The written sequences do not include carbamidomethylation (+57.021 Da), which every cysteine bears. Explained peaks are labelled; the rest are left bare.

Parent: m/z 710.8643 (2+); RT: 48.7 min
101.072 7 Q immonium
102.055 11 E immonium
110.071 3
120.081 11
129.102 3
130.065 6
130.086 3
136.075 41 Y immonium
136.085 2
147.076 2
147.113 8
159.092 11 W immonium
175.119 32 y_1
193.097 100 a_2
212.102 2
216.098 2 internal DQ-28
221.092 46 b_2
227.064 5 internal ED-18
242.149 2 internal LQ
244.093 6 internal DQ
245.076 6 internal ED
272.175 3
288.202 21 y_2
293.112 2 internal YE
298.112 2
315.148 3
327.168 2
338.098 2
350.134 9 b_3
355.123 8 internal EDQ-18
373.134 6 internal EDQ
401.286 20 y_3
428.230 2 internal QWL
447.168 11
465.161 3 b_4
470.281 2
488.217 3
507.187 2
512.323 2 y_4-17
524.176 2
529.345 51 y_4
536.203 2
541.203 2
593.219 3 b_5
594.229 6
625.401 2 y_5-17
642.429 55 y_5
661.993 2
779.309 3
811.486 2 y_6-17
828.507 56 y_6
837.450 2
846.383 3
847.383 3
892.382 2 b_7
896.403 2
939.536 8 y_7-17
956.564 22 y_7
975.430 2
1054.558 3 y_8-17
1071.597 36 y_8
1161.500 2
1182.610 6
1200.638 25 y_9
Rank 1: GYEDQWLQLLR - firm, 99%
PTMs: none
Error: -0.4 ppm
Cleavages seen: 9 of 10
Measured neutral mass: 1419.714 Da

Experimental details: Material from Homo sapiens was analysed. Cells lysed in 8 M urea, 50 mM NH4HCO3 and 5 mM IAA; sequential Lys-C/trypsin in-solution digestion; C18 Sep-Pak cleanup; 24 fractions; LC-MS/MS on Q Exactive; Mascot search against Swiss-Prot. Experimental condition: run type: fraction series; strain: Hep3B; material: cells; health: hepatocellular carcinoma; method: Q Exactive, data-dependent LC-MS/MS; fraction: fraction 11. Fragmentation method: HCD.